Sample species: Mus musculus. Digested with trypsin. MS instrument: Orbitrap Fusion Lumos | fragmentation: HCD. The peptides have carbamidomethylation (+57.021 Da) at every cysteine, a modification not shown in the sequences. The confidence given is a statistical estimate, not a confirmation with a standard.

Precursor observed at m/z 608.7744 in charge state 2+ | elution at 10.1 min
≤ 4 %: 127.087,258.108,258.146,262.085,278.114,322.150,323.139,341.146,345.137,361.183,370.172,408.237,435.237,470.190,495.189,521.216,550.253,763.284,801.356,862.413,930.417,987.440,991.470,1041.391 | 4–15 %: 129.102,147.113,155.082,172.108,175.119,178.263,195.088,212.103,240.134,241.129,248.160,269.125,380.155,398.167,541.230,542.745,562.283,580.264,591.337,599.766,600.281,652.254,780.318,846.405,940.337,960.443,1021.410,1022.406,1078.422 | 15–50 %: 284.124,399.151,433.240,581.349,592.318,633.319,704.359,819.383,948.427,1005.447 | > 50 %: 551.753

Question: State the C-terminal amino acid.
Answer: Lysine, symbol K.

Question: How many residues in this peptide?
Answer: Residue count: 13.

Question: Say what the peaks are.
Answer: {"y1": 147.113, "y2": 248.160, "y4": 433.240, "y5": 562.283, "y6": 633.319, "y7": 704.359, "y8": 819.383, "y9": 948.427, "y10": 1005.447, "y11^2+": 551.753, "y12^2+": 580.264, "b3": 212.103, "b4": 269.125, "b5": 398.167, "y1-18": 129.102, "y9-18": 930.417, "y10-18": 987.440, "y11-18^2+": 542.745, "b5-18": 380.155, "a4": 241.129, "a5": 370.172, "prec-18^2+": 599.766, "int GP-28": 127.087, "int GP": 155.082, "int DAA": 258.108, "int PGE": 284.124, "int GPGE": 341.146, "int PGED": 399.151, "int PGEDA": 470.190}

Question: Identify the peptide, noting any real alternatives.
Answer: {"GGPGEDAAEGQTK": "firm"}

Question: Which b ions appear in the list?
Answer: b3, b4 and b5.